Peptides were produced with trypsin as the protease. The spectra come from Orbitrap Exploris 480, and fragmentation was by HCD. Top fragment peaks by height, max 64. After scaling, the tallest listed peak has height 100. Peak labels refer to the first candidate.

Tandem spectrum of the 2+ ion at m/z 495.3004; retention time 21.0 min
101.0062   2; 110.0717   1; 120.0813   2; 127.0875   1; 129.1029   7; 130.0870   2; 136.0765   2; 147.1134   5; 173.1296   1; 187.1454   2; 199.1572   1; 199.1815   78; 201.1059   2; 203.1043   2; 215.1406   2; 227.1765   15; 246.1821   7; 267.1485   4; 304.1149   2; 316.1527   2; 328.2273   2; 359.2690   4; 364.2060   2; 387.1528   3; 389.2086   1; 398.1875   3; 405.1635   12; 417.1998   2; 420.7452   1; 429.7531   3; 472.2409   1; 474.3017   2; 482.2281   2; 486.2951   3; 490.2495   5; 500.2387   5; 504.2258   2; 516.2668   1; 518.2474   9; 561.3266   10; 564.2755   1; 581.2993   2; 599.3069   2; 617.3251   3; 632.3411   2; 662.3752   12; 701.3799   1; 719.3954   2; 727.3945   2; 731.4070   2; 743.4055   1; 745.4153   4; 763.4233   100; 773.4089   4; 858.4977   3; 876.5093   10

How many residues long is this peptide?
9 residues long.

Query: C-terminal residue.
K, lysine.

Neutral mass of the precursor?
First m/z − 1.00728, then × 2: 988.586 Da.

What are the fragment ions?
y1 147.1134, y2 246.1821, y3 359.2690, y5 561.3266, y6 662.3752, y7 763.4233, y8 876.5093, b2 227.1765, b3 328.2273, y1-H2O 129.1029, y1-NH3 130.0870, y7-H2O 745.4153, y8-H2O 858.4977, y8-H2O^2+ 429.7531, a2 199.1815, precursor-H2O^2+ 486.2951, int(IT-CO) 187.1454, int(TT) 203.1043, int(IT) 215.1406, int(TSD) 304.1149, int(SDI) 316.1527, int(TTSD) 405.1635, int(TSDI) 417.1998

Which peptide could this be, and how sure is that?
LITTSDIVK - confident